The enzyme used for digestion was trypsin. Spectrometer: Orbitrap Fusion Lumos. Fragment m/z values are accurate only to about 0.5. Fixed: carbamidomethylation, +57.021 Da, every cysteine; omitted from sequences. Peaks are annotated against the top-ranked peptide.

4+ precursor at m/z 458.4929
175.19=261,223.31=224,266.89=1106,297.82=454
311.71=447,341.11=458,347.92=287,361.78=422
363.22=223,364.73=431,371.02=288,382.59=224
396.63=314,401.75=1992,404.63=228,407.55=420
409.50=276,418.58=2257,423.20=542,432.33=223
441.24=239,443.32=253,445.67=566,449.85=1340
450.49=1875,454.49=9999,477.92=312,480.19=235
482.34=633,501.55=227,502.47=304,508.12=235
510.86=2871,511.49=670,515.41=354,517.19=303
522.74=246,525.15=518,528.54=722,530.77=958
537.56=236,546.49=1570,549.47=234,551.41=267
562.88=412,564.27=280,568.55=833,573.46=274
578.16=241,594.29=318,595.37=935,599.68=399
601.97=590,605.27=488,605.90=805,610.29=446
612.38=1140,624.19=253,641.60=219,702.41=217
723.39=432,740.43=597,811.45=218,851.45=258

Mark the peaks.
418.58 (y(7)++), 510.86 (y(9)++), 546.49 (y(10)++), 568.55 (y(15)+++), 740.43 (b(6)), 811.45 (b(7)), 595.37 (b(11)-H2O++)

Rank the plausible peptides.
KEFVHVAPSPDTYRGK (confidence 99%)